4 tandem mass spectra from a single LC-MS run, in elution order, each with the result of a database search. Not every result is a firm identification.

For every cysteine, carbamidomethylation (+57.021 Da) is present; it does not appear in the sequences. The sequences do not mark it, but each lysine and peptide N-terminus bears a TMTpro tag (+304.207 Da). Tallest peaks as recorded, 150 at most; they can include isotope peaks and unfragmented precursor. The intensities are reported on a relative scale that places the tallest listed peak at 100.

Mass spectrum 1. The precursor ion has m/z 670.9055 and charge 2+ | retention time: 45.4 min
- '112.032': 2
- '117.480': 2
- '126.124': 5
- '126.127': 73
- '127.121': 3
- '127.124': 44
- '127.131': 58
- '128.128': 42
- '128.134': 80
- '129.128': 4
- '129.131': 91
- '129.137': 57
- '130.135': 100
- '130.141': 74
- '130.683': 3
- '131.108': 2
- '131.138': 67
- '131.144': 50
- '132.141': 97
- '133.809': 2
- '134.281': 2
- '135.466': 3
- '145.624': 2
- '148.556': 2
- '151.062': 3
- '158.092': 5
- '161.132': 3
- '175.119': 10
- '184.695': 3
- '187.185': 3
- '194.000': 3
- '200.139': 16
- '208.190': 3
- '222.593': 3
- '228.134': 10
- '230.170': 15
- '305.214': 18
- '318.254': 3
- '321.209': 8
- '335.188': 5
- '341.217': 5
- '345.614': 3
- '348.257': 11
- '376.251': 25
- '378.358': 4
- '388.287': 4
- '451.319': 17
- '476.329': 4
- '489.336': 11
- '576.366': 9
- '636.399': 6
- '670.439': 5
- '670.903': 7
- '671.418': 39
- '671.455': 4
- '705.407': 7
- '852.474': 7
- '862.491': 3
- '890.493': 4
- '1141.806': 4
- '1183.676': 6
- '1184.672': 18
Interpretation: unknown
Measured neutral mass: 1339.796 Da

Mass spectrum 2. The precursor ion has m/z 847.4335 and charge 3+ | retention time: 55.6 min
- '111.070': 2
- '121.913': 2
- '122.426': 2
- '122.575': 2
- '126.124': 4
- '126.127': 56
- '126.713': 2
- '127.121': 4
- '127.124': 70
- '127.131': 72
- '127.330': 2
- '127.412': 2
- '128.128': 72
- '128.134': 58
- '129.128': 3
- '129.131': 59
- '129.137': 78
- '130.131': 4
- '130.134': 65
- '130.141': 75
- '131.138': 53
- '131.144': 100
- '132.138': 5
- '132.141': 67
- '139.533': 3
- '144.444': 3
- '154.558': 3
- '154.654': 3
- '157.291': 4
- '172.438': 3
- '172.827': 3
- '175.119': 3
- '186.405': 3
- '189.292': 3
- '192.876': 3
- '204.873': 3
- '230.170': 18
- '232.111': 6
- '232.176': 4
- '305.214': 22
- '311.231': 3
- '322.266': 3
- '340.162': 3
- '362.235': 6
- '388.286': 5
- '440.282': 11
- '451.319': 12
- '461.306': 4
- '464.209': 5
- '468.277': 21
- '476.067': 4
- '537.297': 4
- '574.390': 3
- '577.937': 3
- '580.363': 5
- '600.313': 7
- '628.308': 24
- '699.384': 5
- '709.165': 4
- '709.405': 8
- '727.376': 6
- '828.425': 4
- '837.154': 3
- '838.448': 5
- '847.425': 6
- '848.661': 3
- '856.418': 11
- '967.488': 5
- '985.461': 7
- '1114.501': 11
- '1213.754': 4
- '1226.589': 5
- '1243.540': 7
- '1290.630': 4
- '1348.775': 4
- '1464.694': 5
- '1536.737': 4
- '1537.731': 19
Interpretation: no peptide assigned
Measured neutral mass: 2539.279 Da
A peptide near this m/z would explain some peaks: YCVEEEEK (2+), giving y1 451.319, y2 580.363, b2 628.308, y3 709.405, b3 727.376, y4 838.448, b4 856.418, y5 967.488, b5 985.461, b6 1114.501, y7 1226.589, b7 1243.540

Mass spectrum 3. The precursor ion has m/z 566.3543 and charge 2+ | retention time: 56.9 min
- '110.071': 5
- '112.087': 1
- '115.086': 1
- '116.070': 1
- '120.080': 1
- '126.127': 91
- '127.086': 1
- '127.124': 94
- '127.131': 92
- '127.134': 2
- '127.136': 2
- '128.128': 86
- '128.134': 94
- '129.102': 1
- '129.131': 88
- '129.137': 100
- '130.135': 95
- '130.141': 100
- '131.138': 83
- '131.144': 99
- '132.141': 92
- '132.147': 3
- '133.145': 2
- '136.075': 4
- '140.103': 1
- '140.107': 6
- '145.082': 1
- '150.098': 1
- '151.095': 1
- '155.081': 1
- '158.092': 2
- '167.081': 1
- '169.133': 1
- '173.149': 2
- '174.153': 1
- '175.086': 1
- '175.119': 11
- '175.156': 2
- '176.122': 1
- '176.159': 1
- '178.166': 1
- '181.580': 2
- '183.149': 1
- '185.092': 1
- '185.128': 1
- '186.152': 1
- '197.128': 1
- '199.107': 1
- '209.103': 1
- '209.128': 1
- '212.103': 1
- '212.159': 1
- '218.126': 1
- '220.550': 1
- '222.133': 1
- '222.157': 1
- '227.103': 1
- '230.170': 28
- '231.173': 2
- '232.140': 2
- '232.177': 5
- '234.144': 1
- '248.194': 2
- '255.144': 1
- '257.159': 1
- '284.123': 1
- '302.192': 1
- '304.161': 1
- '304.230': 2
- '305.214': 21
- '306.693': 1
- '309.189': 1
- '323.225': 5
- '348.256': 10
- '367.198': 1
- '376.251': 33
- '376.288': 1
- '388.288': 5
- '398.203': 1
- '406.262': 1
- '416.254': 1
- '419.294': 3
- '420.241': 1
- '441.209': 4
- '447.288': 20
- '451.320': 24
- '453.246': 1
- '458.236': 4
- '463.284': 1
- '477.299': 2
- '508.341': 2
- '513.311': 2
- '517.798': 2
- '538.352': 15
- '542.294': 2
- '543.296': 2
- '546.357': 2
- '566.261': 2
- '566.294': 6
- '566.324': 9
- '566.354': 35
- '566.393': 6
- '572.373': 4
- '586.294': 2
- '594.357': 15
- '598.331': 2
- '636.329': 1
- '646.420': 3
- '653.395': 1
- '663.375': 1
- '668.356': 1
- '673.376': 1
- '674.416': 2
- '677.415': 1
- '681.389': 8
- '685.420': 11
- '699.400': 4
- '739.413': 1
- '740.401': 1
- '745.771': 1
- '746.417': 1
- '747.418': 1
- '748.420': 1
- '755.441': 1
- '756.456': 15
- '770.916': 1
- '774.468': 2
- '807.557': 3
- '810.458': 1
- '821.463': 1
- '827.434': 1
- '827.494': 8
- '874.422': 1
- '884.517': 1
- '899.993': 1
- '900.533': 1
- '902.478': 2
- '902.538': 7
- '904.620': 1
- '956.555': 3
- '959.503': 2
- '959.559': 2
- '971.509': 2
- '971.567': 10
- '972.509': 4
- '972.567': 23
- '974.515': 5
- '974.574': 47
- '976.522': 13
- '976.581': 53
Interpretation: no reliable match
Measured neutral mass: 1130.694 Da

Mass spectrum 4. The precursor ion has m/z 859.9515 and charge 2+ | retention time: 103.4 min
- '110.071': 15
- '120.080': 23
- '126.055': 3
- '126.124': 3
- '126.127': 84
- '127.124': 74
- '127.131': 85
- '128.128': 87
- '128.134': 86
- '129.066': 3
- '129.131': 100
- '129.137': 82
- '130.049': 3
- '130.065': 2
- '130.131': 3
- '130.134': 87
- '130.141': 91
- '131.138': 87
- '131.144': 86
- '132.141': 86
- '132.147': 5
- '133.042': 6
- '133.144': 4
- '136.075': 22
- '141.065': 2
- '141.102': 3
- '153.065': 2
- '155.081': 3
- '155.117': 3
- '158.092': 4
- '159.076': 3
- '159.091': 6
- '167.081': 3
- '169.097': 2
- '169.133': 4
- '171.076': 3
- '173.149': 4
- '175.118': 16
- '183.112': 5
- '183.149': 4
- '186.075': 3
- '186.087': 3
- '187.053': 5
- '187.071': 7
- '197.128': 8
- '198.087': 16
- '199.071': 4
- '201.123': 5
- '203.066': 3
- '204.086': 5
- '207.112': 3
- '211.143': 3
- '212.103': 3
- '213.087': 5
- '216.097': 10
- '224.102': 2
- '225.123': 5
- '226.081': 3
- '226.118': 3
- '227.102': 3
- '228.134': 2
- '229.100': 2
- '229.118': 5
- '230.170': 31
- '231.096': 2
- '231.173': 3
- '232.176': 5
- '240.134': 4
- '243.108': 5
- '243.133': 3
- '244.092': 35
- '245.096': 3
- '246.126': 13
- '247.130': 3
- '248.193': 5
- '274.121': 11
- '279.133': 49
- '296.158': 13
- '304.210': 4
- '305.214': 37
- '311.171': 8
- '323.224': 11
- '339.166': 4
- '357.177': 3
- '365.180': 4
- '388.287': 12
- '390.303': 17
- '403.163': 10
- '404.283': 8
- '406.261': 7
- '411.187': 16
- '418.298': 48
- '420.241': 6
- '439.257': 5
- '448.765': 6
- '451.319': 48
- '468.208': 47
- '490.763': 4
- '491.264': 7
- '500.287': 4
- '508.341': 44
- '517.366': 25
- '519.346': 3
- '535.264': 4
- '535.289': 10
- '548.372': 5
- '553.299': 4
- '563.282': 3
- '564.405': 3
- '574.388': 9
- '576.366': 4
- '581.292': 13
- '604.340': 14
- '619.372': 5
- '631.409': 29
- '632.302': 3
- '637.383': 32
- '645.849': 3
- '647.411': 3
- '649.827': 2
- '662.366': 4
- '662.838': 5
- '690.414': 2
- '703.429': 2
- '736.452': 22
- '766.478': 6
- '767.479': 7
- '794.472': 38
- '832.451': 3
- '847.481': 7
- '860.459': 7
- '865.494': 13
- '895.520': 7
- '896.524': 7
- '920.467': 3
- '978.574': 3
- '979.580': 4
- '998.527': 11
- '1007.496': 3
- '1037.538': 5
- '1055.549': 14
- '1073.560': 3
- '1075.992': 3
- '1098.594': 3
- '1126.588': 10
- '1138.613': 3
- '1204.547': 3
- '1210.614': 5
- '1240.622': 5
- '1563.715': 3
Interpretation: no confident match
Measured neutral mass: 1717.888 Da

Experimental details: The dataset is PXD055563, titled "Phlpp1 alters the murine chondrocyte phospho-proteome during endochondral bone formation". The sample is from Mus musculus. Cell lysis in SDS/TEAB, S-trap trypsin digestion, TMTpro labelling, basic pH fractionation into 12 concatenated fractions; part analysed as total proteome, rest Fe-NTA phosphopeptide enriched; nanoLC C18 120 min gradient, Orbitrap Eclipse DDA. Sample details: material: chondrocytes; extract: total protein (unenriched); fraction: 04. Protease used: trypsin.